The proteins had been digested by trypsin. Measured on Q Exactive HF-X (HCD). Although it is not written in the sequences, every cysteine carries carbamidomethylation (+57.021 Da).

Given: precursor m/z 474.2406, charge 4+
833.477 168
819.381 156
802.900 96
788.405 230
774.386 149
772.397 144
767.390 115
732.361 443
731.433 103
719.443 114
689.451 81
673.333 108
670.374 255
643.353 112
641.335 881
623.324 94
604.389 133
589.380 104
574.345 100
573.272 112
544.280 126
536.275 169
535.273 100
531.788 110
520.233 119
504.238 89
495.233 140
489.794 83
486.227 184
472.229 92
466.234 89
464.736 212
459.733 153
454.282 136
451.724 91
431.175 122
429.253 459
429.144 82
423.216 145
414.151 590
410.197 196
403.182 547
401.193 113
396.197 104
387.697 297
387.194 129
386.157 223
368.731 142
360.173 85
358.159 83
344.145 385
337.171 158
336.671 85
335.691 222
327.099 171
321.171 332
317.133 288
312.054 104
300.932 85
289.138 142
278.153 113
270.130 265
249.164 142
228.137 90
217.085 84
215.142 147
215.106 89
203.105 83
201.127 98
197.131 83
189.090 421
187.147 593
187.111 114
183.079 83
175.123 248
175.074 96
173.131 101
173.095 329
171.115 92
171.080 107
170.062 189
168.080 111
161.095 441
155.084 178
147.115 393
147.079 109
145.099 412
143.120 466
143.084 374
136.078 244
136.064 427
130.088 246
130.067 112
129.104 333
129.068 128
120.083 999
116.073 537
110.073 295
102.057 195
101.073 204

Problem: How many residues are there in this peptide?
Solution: 18 amino acid residues.

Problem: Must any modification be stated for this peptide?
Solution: No.

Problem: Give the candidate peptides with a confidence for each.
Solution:
#1 STTADSHLGHVFPDGPQK	very high

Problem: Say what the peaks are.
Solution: 147.115 = y1, 429.253 = y4, 544.280 = y5, 641.335 = y6, 321.171 = y6^2, 788.405 = y7, 767.390 = y14^2, 802.900 = y15^2, 189.090 = b2, 504.238 = b10^2, 129.104 = y1-H2O, 130.088 = y1-NH3, 623.324 = y6-H2O, 171.080 = b2-H2O, 495.233 = b10-H2O^2, 161.095 = a2, 101.073 = immonium Q, 110.073 = immonium H, 120.083 = immonium F

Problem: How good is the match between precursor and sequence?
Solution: Expected m/z 474.2327; deviation +16.7 ppm.